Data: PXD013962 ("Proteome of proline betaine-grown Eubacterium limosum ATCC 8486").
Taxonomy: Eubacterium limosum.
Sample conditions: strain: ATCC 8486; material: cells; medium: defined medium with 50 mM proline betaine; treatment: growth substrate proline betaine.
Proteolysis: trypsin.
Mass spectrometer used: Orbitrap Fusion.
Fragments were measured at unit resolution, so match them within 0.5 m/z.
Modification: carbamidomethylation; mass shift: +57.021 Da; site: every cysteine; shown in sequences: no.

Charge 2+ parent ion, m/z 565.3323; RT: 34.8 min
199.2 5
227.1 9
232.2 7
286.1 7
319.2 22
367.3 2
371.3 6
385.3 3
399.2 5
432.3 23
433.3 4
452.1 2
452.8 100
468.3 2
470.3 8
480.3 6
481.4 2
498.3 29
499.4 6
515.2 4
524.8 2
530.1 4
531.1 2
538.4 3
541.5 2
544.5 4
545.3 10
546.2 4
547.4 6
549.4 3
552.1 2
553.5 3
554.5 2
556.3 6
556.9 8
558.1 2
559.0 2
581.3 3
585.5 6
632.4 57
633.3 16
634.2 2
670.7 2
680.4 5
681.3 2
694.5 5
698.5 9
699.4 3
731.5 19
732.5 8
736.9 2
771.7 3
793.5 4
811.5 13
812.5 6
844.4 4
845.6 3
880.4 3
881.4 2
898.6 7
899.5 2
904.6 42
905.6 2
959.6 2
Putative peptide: LGDLVSLLSGR (99%)
Modifications: none | Share of listed intensity explained: 51% | Cleavages seen: 7 of 10 | Organism: Eubacterium limosum | Neutral mass: 1128.650 Da | Order not fixed by the main ion series: L1-D3, G10-R11
Labelled peaks: 232.2 [y2], 319.2 [y3], 432.3 [y4], 545.3 [y5], 632.4 [y6], 731.5 [y7], 286.1 [b3], 399.2 [b4], 498.3 [b5], 585.5 [b6], 698.5 [b7], 811.5 [b8], 898.6 [b9], 680.4 [b7-H2O], 793.5 [b8-H2O], 371.3 [a4], 433.3 [y4 isotope], 499.4 [b5 isotope], 546.2 [y5 isotope], 633.3 [y6 isotope], 681.3 [b7-H2O isotope], 699.4 [b7 isotope], 732.5 [y7 isotope], 812.5 [b8 isotope], 899.5 [b9 isotope]